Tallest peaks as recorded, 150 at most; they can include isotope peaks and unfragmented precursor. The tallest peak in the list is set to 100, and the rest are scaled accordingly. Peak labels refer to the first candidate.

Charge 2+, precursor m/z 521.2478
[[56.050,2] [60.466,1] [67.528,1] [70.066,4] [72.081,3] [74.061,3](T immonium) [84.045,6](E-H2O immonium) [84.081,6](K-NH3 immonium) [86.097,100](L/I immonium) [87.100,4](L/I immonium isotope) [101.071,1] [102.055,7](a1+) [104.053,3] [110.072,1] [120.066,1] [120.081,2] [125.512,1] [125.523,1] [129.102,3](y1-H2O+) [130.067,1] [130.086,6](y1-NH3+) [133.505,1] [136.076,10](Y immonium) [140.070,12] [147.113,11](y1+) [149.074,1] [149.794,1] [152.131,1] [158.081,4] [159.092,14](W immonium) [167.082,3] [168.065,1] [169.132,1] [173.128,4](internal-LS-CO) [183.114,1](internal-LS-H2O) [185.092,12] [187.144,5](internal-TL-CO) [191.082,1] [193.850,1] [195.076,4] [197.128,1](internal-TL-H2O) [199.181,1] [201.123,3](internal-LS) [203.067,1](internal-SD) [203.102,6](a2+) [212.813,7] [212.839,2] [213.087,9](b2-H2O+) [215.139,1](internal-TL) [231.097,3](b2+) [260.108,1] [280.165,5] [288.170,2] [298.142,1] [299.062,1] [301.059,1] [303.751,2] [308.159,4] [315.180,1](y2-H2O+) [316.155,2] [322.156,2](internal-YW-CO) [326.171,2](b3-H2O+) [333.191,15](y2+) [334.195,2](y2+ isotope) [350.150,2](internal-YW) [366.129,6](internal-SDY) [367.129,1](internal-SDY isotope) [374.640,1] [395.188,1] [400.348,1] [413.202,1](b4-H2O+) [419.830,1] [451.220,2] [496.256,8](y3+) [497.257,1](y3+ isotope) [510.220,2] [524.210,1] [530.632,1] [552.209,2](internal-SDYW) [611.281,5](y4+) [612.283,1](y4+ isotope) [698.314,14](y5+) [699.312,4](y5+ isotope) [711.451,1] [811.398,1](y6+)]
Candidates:
* ETLSDYWK 99%
Modifications: none; Formula: C48H68N10O16; Calculated monoisotopic mass: 1040.4815 Da; Share of listed intensity explained: 73%; Protein: Neutral endopeptidase O (FTRO_0070370, A0A3F3H2L5); Organism: Fructobacillus tropaeoli

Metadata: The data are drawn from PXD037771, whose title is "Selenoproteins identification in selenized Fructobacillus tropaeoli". organism=Fructobacillus tropaeoli. Conditions of this sample: strain: CRL 2034; material: cell-free extract; medium: MRSf; time: 24 h growth; extract: size-exclusion chromatography selenium peak fraction, trypsin digest. The proteins had been digested by trypsin. Spectra were acquired by HCD fragmentation; the instrument was Q Exactive HF.